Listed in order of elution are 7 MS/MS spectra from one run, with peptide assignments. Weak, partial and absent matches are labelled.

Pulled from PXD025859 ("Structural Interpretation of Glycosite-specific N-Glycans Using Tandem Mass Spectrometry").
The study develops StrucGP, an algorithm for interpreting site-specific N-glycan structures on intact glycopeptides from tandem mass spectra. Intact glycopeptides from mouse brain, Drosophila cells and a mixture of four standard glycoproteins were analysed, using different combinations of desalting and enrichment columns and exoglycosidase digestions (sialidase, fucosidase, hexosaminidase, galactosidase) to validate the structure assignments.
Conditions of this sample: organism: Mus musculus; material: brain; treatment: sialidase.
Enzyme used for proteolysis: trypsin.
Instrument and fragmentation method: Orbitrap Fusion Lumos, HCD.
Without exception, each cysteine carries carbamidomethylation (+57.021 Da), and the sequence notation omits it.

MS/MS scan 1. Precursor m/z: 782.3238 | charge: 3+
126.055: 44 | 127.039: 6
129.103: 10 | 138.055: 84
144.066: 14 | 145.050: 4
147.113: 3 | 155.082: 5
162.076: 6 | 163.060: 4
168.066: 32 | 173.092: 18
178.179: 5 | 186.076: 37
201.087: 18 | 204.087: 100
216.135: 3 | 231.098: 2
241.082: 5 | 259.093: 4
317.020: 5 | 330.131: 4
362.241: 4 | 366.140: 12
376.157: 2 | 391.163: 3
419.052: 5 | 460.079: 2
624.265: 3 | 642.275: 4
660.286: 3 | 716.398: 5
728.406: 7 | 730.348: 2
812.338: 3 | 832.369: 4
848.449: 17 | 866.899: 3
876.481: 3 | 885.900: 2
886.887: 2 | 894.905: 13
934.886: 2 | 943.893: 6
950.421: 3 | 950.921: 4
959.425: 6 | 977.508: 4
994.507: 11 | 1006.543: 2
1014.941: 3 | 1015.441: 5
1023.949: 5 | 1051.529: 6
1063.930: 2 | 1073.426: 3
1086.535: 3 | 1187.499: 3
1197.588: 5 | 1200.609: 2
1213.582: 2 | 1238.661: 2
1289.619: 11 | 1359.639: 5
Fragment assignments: y1-H2O 129.103; y1 147.113; a2 173.092; b2 201.087; b3 330.131; y3 362.241; y6 716.398; y17-H3PO4++ 894.905; y17-H2O++ 934.886; y17++ 943.893; y18-H3PO4++ 959.425; y19-H3PO4++ 1023.949; y19-H2O++ 1063.930; y11-H3PO4 1200.609
Suggested sequence: AEEEGGSEEEGSDRS(ph)PQESKK
Est. probability: 0.70
Close rivals: AEEEGGSEEEGS(ph)DRSPQESKK, 0.10; something else, 0.20

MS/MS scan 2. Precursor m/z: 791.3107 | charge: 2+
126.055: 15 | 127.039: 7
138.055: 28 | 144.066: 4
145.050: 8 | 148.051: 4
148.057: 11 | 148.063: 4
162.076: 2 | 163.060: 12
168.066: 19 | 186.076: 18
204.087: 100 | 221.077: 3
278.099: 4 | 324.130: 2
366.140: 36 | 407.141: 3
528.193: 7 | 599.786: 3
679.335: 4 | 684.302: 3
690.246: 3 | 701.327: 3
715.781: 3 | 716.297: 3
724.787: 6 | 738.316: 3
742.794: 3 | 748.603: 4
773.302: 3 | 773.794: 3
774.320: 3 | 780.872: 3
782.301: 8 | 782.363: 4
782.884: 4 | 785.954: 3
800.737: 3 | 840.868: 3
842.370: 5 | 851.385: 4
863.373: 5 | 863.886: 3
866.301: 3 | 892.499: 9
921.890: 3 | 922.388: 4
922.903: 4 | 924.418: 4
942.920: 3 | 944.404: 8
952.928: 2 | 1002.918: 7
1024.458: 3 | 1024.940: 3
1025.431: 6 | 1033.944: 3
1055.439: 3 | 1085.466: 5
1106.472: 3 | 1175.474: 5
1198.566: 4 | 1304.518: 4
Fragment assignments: y2 221.077; y3 278.099; y4 407.141; b14-H2O++ 715.781; b14++ 724.787; precursor-H2O++ 782.301; y9 866.301; b11 1175.474; b12 1304.518
Suggested sequence: EKAEEEGGSEEEGSD
Est. probability: 0.70
Close rivals: something else, 0.30

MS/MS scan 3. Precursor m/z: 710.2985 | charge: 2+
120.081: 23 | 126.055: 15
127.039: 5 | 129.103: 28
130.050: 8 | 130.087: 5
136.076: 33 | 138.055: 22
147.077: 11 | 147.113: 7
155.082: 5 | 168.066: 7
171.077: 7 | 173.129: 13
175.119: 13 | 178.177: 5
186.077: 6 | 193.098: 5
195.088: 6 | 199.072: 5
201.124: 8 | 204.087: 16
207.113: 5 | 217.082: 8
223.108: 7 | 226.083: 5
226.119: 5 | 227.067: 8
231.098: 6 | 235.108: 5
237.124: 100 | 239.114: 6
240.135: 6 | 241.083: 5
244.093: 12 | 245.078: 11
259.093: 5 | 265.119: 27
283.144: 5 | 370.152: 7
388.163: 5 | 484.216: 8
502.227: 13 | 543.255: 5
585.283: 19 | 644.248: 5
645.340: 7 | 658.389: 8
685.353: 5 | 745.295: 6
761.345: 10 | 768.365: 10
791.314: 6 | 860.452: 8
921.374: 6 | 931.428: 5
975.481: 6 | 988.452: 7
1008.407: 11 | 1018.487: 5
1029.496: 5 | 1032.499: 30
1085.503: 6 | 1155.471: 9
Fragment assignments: F immonium 120.081; Y immonium 136.076; a2 237.124; b2 265.119; y5-H2O 484.216; y5 502.227; y8 761.345; y9 921.374; y10 1008.407; y11 1155.471
Suggested sequence: TYFSCTSAHTSTG
Est. probability: 0.85
Close rivals: something else, 0.15
Calculated monoisotopic mass: 1418.5772 Da

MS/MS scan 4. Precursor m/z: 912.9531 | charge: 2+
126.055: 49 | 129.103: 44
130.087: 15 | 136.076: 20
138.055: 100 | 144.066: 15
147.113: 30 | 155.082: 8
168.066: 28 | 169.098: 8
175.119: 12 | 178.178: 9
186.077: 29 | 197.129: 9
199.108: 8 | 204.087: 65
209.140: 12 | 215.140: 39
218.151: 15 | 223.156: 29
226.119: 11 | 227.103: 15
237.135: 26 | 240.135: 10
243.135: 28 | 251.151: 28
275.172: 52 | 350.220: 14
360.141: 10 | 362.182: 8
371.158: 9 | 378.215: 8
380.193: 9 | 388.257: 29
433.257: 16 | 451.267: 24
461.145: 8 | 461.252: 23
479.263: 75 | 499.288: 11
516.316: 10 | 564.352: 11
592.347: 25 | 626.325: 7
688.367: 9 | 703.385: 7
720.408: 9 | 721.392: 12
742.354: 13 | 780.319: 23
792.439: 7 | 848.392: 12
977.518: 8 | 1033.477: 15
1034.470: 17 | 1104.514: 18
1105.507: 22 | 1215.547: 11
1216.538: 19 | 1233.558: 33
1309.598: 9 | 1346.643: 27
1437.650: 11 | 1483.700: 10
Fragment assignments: y1-H2O 129.103; y1-NH3 130.087; y1 147.113; internal VH-CO 209.140; a2 215.140; y2 218.151; internal HI-CO 223.156; internal VH 237.135; b2 243.135; internal HI 251.151; y3 275.172; internal IVH 350.220; internal HIQ(deam) 380.193; y4 388.257; a4 451.267; internal QCGN(deam) 461.145; b4-H2O 461.252; b4 479.263; y5-NH3 499.288; y5 516.316; a5 564.352; b5 592.347; y7 688.367; b6-H2O 703.385; b6 721.392; y14++ 742.354; y8 848.392; y10 1033.477; y11 1104.514; y12-NH3 1216.538; y12 1233.558; b12 1309.598; y13 1346.643; b13 1437.650; y14 1483.700
Suggested sequence: EIVHIQ(deam)AGQCGN(deam)QIGAK
Est. probability: 0.50
Close rivals: EIVHLQ(deam)AGQCGN(deam)QIGAK, 0.50

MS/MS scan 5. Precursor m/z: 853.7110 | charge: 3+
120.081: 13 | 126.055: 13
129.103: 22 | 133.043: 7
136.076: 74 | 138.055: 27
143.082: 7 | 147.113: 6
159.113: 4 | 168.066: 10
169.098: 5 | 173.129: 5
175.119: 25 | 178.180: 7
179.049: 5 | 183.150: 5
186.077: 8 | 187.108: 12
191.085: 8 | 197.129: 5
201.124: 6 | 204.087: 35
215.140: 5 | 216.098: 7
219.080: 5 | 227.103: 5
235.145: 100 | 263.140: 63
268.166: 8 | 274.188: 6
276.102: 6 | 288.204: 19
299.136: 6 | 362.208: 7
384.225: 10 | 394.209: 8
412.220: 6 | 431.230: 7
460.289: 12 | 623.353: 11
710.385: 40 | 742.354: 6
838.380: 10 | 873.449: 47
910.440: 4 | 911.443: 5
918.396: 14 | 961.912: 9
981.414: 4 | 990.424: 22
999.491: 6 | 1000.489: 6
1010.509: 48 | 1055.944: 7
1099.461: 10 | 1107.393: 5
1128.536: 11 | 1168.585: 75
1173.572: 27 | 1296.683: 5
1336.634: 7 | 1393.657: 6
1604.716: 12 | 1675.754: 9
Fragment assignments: C(cam) immonium 133.043; Y immonium 136.076; internal VS-CO 159.113; internal VS-H2O 169.098; y1 175.119; internal VS 187.108; internal SM-CO 191.085; internal SM 219.080; a2 235.145; b2 263.140; y2 274.188; internal SMG 276.102; b3 362.208; b4-H2O 431.230; y4 460.289; y5 623.353; y6 710.385; y15++ 838.380; y7 873.449; y16++ 918.396; y17++ 961.912; y18-H2O++ 981.414; y18++ 990.424; y8 1010.509; y19++ 1055.944; y20++ 1099.461; y9 1173.572; y10 1336.634; y11 1393.657; y14 1604.716; y15 1675.754
Suggested sequence: YVVSMGSCAN(-nh3)GGGYYHYSYSVVR
Est. probability: 0.70
Close rivals: something else, 0.30

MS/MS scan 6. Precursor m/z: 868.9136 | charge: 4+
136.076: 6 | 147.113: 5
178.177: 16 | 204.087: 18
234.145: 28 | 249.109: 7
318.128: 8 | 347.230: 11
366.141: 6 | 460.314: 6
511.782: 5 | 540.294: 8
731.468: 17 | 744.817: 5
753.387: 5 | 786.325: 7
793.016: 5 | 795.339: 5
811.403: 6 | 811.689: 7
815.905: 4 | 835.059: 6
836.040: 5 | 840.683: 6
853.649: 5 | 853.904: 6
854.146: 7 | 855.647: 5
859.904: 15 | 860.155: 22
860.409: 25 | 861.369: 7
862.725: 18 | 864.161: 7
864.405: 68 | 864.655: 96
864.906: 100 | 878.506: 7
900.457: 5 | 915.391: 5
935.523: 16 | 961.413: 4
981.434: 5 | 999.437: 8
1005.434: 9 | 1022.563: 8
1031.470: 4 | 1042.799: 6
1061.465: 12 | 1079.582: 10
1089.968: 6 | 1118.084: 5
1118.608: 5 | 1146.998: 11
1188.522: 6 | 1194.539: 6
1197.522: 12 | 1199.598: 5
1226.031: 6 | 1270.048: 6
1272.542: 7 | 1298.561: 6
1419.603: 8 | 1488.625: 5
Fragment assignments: y1 147.113; y2 234.145; y3 347.230; y4 460.314; y10++ 511.782; y11++ 540.294; y7 731.468; precursor-H2O++++ 864.405; precursor-NH3++++ 864.655; precursor-NH3++++ isotope 864.906; y8 878.506; y9 935.523; b16++ 961.413; y10 1022.563; b30+++ 1042.799; b18++ 1061.465; y11 1079.582; b19++ 1089.968; y23++ 1118.084; b21++ 1146.998; b22-H2O++ 1188.522; b22++ 1197.522; b23++ 1226.031
Suggested sequence: KESESCDCLQ(deam)GFQLTHSLGGGTGSGM(ox)GTLLISK
Est. probability: 0.65
Close rivals: KESESCDCLQGFQ(deam)LTHSLGGGTGSGM(ox)GTLLISK, 0.15; something else, 0.20

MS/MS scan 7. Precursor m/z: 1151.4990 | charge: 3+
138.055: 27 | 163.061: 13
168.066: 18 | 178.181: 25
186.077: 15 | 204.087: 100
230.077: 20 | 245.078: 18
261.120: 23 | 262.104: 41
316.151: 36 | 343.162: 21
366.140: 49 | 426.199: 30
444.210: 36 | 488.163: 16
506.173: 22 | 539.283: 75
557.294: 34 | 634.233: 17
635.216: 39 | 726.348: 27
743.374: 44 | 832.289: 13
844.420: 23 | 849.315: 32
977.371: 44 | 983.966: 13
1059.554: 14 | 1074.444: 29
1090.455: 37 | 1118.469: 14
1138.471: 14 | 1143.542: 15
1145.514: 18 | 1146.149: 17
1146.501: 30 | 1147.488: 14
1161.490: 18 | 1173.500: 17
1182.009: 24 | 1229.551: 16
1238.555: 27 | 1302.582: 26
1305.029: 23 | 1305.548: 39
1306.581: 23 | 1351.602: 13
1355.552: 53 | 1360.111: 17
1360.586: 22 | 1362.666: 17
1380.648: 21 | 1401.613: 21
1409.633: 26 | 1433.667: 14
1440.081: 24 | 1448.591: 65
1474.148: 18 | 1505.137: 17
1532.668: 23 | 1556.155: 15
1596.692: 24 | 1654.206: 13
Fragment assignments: b2 230.077; y2-NH3 245.078; y2 262.104; b3 343.162; b4-H2O 426.199; b4 444.210; y4-H2O 488.163; y4 506.173; b5-H2O 539.283; b5 557.294; y5 635.216; b6-NH3 726.348; b6 743.374; y7-NH3 832.289; b7 844.420; y7 849.315; y8 977.371; y19++ 1074.444; y9 1090.455; y20++ 1138.471; b20++ 1146.501; y10 1161.490; b21-NH3++ 1173.500; b21++ 1182.009; b22-H2O++ 1229.551; b22++ 1238.555; b23++ 1302.582; y23++ 1305.029; y24++ 1355.552; y12-NH3 1401.613; b25++ 1409.633; y25-NH3++ 1440.081; y25++ 1448.591; b26++ 1474.148; y26++ 1505.137; y13 1532.668
Suggested sequence: DNLTLWTSDMQGDGEEQNKEALQDVEDEN(deam)Q
Est. probability: 0.75
Close rivals: DNLTLWTSDMQGDGEEQNKEALQDVEDENQ(deam), 0.20